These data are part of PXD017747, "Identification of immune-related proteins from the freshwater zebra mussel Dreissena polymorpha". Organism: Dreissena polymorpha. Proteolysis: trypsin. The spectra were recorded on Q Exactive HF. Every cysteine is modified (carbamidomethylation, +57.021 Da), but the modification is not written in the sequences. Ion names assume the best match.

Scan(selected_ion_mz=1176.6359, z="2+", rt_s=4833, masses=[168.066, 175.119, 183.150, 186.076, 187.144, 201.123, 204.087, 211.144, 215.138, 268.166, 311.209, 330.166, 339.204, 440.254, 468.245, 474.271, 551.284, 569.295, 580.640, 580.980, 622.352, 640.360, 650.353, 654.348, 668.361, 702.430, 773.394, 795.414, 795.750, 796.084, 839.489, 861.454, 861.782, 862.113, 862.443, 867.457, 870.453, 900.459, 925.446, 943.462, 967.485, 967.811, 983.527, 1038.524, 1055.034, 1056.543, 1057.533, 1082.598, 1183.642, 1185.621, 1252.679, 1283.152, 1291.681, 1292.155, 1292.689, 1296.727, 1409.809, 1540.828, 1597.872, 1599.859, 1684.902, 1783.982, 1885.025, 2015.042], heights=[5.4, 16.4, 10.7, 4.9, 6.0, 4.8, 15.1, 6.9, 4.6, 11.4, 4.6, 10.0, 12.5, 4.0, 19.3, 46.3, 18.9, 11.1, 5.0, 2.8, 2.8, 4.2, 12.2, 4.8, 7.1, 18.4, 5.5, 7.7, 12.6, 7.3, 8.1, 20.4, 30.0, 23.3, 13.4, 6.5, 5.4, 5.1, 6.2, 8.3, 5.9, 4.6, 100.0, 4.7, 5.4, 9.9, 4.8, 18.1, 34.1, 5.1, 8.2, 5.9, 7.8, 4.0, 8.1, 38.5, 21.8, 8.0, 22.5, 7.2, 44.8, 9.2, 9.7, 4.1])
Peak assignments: 175.119 [y1]; 183.150 [a2]; 187.144 [internal LT-28]; 201.123 [internal TV]; 211.144 [b2]; 215.138 [internal LT]; 268.166 [b3]; 311.209 [a4]; 330.166 [internal ETV]; 339.204 [b4]; 440.254 [a5]; 468.245 [b5]; 474.271 [y4]; 551.284 [b6-18]; 569.295 [b6]; 640.360 [y13-17^2]; 650.353 [b7-18]; 668.361 [b7]; 925.446 [b10-18]; 943.462 [b10]; 983.527 [y10]; 1038.524 [b11-18]; 1056.543 [b11]; 1082.598 [y11]; 1183.642 [y12]; 1296.727 [y13]; 1409.809 [y14]; 1597.872 [y16]; 1684.902 [y17]; 1783.982 [y18]; 1885.025 [y19]
Best match: PLGAETVSGMILTVPGANAVPTTR
Chance of being right: 99%
Elemental formula: C102H174N28O33S; Error: +2.3 ppm; Explained intensity: 66%; Bond coverage: 14 of 23; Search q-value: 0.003; Taxon: Dreissena polymorpha; Termini: one end was not made by the enzyme